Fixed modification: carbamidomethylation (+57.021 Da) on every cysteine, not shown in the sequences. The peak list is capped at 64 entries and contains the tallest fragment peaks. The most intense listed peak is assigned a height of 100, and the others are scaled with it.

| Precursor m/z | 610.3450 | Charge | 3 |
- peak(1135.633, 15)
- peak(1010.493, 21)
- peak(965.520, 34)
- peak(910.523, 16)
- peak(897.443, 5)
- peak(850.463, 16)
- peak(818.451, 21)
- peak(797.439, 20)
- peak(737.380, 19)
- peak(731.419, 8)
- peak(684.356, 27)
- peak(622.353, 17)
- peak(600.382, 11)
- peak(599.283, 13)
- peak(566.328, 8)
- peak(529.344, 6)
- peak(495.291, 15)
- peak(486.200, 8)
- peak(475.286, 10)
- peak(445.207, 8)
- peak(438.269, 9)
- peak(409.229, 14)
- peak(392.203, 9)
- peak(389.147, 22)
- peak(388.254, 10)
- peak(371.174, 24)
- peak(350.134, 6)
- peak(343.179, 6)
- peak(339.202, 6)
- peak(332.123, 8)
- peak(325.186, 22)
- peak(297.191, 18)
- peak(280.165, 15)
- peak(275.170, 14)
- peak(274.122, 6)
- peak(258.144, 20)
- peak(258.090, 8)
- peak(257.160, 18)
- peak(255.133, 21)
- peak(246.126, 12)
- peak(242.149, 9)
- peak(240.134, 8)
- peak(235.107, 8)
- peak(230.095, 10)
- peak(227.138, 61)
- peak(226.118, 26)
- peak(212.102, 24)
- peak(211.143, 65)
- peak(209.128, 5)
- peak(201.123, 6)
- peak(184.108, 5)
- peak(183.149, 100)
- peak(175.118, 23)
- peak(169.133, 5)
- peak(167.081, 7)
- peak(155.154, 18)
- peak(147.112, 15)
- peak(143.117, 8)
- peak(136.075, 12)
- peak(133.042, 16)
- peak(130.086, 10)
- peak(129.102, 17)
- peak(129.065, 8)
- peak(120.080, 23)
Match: (+26)-QGILGAQPQLIFQPHR
Confidence: 90%
Explained intensity: 25%
Bond coverage: 11 of 15
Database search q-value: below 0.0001
From protein: Cell cycle and apoptosis regulator protein 2 (CCAR2, Q8N163)
Protein positions: 139-154
Protein's organism: Homo sapiens
Precursor neutral mass: 1828.013 Da
Peak identities: {"175.118": "y1+", "409.229": "y3+", "684.356": "y5+", "797.439": "y6+", "910.523": "y7+", "1135.633": "y9+", "212.102": "b2+", "325.186": "b3+", "438.269": "b4+", "495.291": "b5+", "566.328": "b6+", "392.203": "y3-NH3+", "184.108": "a2+", "297.191": "a3+", "242.149": "int LGA", "339.202": "int PQL", "120.080": "imm. F"}

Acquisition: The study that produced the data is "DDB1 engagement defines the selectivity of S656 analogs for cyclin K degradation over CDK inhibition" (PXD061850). Organism of origin: Homo sapiens. The sample: strain: OCI-AML5; material: cells. Digestion of the proteins employed trypsin. Recorded with HCD fragmentation (instrument: Q Exactive HF).